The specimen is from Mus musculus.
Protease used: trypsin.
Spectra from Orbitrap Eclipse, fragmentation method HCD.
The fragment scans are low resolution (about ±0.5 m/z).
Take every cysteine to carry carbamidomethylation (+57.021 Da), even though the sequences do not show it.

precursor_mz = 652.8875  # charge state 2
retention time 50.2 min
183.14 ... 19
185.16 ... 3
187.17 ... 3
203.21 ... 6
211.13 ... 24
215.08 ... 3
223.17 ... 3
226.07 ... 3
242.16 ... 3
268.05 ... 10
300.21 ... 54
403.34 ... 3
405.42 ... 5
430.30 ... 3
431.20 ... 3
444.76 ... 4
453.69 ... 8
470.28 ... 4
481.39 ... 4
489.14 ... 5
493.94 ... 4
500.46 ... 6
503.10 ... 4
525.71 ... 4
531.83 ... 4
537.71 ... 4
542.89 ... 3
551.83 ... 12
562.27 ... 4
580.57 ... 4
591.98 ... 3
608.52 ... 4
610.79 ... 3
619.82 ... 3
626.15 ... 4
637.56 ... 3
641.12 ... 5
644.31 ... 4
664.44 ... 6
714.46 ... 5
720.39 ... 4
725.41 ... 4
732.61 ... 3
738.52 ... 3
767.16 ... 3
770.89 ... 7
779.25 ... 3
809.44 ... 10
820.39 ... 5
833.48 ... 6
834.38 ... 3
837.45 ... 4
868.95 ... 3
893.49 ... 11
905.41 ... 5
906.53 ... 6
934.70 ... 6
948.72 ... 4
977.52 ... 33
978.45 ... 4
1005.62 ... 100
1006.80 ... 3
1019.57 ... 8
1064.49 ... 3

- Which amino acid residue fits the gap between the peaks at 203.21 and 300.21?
  The residue matching the gap of 97.00 is proline (P), residue mass 97.05.

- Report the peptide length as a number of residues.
  13 amino acid residues.

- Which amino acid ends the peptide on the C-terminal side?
  The residue is alanine (A).

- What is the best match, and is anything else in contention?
  ATLAQRPAPVPLA
Probability correct: 99%

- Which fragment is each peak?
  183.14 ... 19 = unknown
185.16 ... 3 = y2-18
187.17 ... 3 = unknown
203.21 ... 6 = y2
211.13 ... 24 = unknown
215.08 ... 3 = unknown
223.17 ... 3 = unknown
226.07 ... 3 = unknown
242.16 ... 3 = unknown
268.05 ... 10 = b3-18
300.21 ... 54 = y3
403.34 ... 3 = unknown
405.42 ... 5 = unknown
430.30 ... 3 = unknown
431.20 ... 3 = unknown
444.76 ... 4 = unknown
453.69 ... 8 = unknown
470.28 ... 4 = unknown
481.39 ... 4 = unknown
489.14 ... 5 = unknown
493.94 ... 4 = unknown
500.46 ... 6 = unknown
503.10 ... 4 = unknown
525.71 ... 4 = unknown
531.83 ... 4 = unknown
537.71 ... 4 = unknown
542.89 ... 3 = unknown
551.83 ... 12 = b11(2+)
562.27 ... 4 = unknown
580.57 ... 4 = unknown
591.98 ... 3 = unknown
608.52 ... 4 = unknown
610.79 ... 3 = unknown
619.82 ... 3 = unknown
626.15 ... 4 = unknown
637.56 ... 3 = unknown
641.12 ... 5 = unknown
644.31 ... 4 = unknown
664.44 ... 6 = y7
714.46 ... 5 = unknown
720.39 ... 4 = b7-18
725.41 ... 4 = unknown
732.61 ... 3 = unknown
738.52 ... 3 = b7
767.16 ... 3 = unknown
770.89 ... 7 = unknown
779.25 ... 3 = unknown
809.44 ... 10 = b8
820.39 ... 5 = unknown
833.48 ... 6 = unknown
834.38 ... 3 = unknown
837.45 ... 4 = unknown
868.95 ... 3 = unknown
893.49 ... 11 = unknown
905.41 ... 5 = unknown
906.53 ... 6 = b9
934.70 ... 6 = unknown
948.72 ... 4 = unknown
977.52 ... 33 = unknown
978.45 ... 4 = unknown
1005.62 ... 100 = b10
1006.80 ... 3 = b10 13C
1019.57 ... 8 = y10
1064.49 ... 3 = unknown

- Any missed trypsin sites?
  No missed sites.

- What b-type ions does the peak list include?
  b7, b8, b9, b10 and b11.

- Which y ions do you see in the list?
  y2, y3, y7 and y10.

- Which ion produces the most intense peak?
  m/z 1005.62 is assigned as b10, that is, the first 10 residues (ATLAQRPAPV), charge 1+.